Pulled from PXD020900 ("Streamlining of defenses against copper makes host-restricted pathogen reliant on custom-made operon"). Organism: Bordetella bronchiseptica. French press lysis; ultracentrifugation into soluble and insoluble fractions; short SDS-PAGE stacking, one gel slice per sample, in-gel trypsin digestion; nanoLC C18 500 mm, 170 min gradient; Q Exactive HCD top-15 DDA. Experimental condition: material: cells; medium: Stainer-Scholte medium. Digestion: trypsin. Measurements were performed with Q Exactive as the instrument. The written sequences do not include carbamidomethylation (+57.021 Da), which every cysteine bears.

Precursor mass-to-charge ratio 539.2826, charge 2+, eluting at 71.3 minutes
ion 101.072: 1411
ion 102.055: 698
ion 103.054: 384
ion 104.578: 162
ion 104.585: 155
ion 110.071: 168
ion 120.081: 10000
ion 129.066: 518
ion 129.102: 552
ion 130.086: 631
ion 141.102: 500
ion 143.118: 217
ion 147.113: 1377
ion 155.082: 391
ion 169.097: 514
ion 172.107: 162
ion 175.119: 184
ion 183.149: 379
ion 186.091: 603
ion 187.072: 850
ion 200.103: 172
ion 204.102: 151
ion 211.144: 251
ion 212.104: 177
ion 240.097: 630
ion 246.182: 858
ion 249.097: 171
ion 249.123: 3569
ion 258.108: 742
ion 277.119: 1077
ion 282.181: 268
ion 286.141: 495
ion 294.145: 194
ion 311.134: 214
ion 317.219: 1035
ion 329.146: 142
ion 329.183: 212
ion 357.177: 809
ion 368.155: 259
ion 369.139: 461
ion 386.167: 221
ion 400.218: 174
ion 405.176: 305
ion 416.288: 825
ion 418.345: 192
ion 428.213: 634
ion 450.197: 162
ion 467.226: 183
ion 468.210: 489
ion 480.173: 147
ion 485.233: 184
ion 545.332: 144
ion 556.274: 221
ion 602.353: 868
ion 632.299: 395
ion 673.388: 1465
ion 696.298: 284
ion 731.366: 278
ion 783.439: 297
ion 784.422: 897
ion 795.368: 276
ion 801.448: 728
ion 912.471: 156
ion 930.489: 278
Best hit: FEQAGEVAVK (prob. 99%)
Modified residues: none; Calculated monoisotopic mass: 1076.5502 Da; Error: +0.4 ppm; Backbone bonds with an ion: 9 of 9; Measured neutral mass: 1076.551 Da
Peak labels: 101.07 is Imm-Q, 102.06 is Imm-E, 120.08 is Imm-F, 129.07 is AG internal, 129.10 is y1-18, 130.09 is y1-17, 147.11 is y1, 172.11 is QA-28 internal, 187.07 is GE internal, 200.10 is QA internal, 240.10 is EQ-18 internal, 246.18 is y2, 249.12 is a2, 258.11 is EQ internal, 277.12 is b2, 286.14 is GEV internal, 311.13 is EQA-18 internal, 317.22 is y3, 329.15 is EQA internal, 357.18 is AGEV internal, 386.17 is EQAG internal, 405.18 is b3, 416.29 is y4, 545.33 is y5, 602.35 is y6, 673.39 is y7, 783.44 is y8-18, 784.42 is y8-17, 801.45 is y8, 912.47 is y9-18, 930.49 is y9